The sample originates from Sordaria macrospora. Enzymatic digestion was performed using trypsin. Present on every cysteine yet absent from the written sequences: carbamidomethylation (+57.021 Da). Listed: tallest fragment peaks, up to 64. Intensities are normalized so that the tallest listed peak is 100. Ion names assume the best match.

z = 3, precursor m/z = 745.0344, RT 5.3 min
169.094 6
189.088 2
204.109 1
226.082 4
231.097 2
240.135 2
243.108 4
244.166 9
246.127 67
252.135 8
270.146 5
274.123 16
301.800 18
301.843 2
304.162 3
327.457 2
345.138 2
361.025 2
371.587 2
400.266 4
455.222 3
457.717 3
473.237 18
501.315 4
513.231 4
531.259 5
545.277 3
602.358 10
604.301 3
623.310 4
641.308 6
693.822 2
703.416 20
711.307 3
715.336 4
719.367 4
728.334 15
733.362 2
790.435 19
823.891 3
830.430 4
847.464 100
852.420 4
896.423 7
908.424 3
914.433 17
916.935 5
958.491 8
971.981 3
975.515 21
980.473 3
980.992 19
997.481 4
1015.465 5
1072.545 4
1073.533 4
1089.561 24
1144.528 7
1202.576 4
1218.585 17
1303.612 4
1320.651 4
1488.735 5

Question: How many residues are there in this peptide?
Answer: It contains 21 residues.

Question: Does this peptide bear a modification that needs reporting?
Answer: None to report.

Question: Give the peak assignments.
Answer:
y2 +PK	244.166
y3 +R	400.266
y4 +T	501.315
y5 +T	602.358
y6 +T	703.416
y7 +S	790.435
y8 +G	847.464
y9 +Q	975.515
y10 +N	1089.561
y10²⁺	545.277
y11 +E	1218.585
y19²⁺	980.473
b2 +CI	274.123
b4 +KE	531.259
b9	914.433
b9²⁺	457.717
b11 +TE	1144.528
b13²⁺ +NQ	693.822
y8-NH3	830.430
y9-NH3	958.491
y10-NH3	1072.545
y19-NH3²⁺	971.981
b7-H2O	728.334
b9-H2O	896.423
b10-H2O	997.481
b18-H2O²⁺	908.424
a2	246.127
int ST	189.088
int TE	231.097
int NQ	243.108
int TPA-H2O	252.135
int TPA	270.146
int TEN	345.138
int PATEN	513.231

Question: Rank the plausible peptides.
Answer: CIKEGGTPATENQGSTTTRPK (secure)

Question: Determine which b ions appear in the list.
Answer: b2, b4, b9, b11 and b13.